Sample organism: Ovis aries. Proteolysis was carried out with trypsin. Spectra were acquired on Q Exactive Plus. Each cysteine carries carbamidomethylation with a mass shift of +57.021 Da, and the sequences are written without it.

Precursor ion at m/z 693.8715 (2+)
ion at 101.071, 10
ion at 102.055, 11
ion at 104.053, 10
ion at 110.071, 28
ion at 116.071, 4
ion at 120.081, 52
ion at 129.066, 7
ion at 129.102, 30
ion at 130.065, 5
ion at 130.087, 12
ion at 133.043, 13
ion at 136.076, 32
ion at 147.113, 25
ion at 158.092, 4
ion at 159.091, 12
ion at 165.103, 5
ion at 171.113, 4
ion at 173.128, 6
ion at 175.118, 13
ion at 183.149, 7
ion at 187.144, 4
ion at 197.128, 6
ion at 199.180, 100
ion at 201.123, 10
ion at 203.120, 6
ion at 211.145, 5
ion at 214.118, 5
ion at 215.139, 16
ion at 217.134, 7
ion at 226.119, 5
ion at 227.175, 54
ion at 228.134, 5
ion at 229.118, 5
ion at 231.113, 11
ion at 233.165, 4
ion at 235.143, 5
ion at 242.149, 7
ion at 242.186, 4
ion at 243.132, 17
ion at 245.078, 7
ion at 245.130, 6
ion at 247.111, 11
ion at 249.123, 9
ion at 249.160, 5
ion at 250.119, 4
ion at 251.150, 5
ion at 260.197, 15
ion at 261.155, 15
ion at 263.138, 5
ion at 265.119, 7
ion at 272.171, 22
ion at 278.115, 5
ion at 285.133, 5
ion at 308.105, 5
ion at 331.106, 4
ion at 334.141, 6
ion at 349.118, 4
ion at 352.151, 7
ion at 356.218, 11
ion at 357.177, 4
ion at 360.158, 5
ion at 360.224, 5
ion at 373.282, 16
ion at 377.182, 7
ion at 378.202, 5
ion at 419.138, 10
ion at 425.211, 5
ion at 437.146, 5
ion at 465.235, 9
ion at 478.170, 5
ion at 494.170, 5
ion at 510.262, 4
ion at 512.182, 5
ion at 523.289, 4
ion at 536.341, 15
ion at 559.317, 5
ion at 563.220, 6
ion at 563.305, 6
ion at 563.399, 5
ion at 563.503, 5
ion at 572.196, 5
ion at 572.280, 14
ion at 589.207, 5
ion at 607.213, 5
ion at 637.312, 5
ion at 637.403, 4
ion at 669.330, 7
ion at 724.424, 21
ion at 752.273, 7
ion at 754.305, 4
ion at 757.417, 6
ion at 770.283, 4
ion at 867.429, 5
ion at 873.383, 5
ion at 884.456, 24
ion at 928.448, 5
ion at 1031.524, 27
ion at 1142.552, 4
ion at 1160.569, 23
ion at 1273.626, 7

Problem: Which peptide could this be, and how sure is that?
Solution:
1) ILEFCSTYLLK [0.99]

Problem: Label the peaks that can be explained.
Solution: 199.180 a2; 227.175 b2; 120.081 immonium F; 136.076 immonium Y; 129.102 y1-H2O; 1031.524 y8; 147.113 y1; 884.456 y7; 1160.569 y9; 724.424 y6; 243.132 internal-LE; 373.282 y3; 215.139 internal-LE-CO; 536.341 y4; 260.197 y2; 572.280 y9-NH3(2+); 133.043 immonium C(cam); 130.087 y1-NH3; 356.218 b3; 102.055 immonium E; 419.138 internal-EFC-H2O; 465.235 internal-STYL; 352.151 internal-STY; 265.119 internal-TY; 334.141 internal-STY-H2O; 308.105 internal-FC; 378.202 internal-TYL; 512.182 internal-CSTY; 437.146 internal-EFC; 867.429 y7-NH3; 349.118 internal-CST; 242.186 y2-H2O; 1142.552 y9-H2O; 331.106 internal-CST-H2O
Probably mixed in: SSLHFPPLSDEMVNYVNK [z=3] - 261.155 y2; 360.224 y3; 425.211 b4; 523.289 y4; 669.330 b6